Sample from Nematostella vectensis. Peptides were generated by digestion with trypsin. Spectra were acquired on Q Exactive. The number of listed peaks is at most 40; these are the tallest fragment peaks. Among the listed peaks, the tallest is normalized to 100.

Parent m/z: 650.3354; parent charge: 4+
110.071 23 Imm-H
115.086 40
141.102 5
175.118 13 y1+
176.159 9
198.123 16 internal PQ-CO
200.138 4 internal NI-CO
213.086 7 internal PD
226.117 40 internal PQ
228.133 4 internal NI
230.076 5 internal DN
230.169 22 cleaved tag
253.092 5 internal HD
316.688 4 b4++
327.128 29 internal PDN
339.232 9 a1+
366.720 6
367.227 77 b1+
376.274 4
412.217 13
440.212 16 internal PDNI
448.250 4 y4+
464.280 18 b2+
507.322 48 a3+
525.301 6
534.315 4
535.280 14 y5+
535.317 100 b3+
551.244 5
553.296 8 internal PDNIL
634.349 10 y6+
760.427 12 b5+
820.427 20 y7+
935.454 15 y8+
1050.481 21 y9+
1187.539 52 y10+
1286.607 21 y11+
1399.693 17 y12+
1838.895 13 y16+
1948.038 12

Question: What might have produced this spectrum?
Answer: (tmt)-HPAPQPDNILVHDDWVSSVSR (very high)

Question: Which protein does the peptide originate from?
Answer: Ribosome biogenesis protein WDR12 homolog (v1g82024, A7RHG8), residues 91 to 111.

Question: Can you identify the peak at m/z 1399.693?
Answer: m/z 1399.693 represents y12+, namely the last 12 residues (LVHDDWVSSVSR), charge 1+.

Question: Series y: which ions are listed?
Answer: y1, y4, y5, y6, y7, y8, y9, y10, y11, y12 and y16.